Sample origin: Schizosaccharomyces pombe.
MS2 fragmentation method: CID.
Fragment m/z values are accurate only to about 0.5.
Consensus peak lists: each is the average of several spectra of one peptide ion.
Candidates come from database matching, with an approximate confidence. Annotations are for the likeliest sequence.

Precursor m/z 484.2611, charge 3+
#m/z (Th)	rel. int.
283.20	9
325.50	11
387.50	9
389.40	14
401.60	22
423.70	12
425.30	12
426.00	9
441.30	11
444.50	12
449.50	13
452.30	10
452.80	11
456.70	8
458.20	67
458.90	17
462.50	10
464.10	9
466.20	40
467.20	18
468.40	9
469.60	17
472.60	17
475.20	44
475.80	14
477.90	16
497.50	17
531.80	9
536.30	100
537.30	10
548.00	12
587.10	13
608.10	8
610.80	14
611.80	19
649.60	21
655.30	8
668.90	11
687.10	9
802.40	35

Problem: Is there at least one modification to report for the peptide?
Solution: No, there is none to report.

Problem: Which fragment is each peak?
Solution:
325.50 y5++
389.40 y3
458.20 b8++
531.80 b9++
536.30 y4
537.30 y4 isotope
548.00 y9++
649.60 y5
655.30 b6
802.40 b7

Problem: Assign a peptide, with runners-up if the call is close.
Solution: DIKPSNFLFDVR
Confidence: 0.99
Competing matches: none close